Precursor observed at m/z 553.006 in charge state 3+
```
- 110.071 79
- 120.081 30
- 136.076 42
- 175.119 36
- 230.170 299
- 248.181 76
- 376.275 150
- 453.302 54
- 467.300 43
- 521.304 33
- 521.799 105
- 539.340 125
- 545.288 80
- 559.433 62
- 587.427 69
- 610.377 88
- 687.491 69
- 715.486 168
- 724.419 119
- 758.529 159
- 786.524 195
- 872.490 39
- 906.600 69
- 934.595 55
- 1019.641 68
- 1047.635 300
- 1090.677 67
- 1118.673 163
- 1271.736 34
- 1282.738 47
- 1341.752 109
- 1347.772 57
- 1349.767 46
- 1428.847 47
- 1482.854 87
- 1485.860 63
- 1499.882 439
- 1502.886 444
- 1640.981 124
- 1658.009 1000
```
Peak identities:
  376.275 y1 +K[TMT6plex]
  539.340 y2 +Y
  610.377 y3 +A
  724.419 y4 +N
  587.427 b1 +[TMT6plex]-K[TMT6plex]
  715.486 b2 +Q
  786.524 b3 +A
  467.300 b4 2+ +F
  1047.635 b5 +N
  1118.673 b6 +A
  559.433 a1
  687.491 a2
  758.529 a3
  1019.641 a5
  1090.677 a6
  120.081 imm. F
  136.076 imm. Y
  230.170 tag ion
Putative peptide: [TMT6plex]-K[TMT6plex]QAFNAYK[TMT6plex]
P(correct): 0.99
Other candidates: none
Modified residues: a TMT 6/10/11-plex tag on the N-terminus, a TMT 6/10/11-plex tag on K1 and a TMT 6/10/11-plex tag on K8; Elemental formula: C69[13C]12H128N15[15N]3O18; Calculated monoisotopic mass: 1655.9968 Da; Observed mass: 1655.996 Da; Residues whose order the peaks leave open: none

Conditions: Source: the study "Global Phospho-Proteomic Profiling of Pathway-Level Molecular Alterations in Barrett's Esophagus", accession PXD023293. Sample from Homo sapiens. The sample: material: esophageal biopsy; multiplexed: Barrett's esophagus, paired adjacent normal and non-Barrett's control biopsies. Proteins were digested with trypsin. The peptides were measured on Q Exactive HF-X. Where isotope peaks gave a fragment's charge, it was converted to its singly charged m/z.